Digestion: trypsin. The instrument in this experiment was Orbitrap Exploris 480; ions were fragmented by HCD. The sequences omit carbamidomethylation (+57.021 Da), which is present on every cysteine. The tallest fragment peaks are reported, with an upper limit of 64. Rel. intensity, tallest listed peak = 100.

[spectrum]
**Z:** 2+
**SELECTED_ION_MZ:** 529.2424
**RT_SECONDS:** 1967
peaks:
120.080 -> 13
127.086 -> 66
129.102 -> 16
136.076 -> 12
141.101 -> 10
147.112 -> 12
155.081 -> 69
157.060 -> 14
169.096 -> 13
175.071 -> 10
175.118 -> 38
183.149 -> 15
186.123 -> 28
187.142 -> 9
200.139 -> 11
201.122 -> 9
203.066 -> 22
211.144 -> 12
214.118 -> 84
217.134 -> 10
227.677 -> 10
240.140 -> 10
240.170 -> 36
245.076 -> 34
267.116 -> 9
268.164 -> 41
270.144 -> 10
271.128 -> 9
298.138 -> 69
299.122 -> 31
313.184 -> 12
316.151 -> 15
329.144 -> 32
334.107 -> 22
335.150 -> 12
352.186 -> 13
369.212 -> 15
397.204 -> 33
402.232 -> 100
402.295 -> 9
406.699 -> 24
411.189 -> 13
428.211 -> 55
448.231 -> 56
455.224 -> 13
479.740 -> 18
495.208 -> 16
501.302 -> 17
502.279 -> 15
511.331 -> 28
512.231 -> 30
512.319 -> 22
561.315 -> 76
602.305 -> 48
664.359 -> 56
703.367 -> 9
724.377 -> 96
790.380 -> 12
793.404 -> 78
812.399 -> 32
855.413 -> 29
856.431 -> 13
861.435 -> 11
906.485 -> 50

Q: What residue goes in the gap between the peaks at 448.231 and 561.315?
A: That is a gap of 113.084, so it matches leucine or isoleucine (L/I) (residue mass 113.084).

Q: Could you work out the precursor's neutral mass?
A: M = (m/z − 1.00728) × 2 = 1056.470 Da.

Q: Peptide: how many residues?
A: 8 residues.

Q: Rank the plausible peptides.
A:
- SDMYIICR, 99%

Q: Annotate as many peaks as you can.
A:
136.08 Imm-Y
175.07 a2
175.12 y1
203.07 b2
334.11 b3
335.15 y2
428.21 y6^2
448.23 y3
561.32 y4
724.38 y5
855.41 y6

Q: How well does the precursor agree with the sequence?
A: The theoretical value, m/z 529.2439, yields a relative error of -2.8 ppm.

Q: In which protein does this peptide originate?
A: Nucleoside diphosphate-linked moiety X motif 6 (NUDT6, P53370), residues 221 to 228.

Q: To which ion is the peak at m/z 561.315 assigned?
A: m/z 561.315 = y4; the last 4 residues (IICR), charge 1+.

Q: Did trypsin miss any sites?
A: Zero.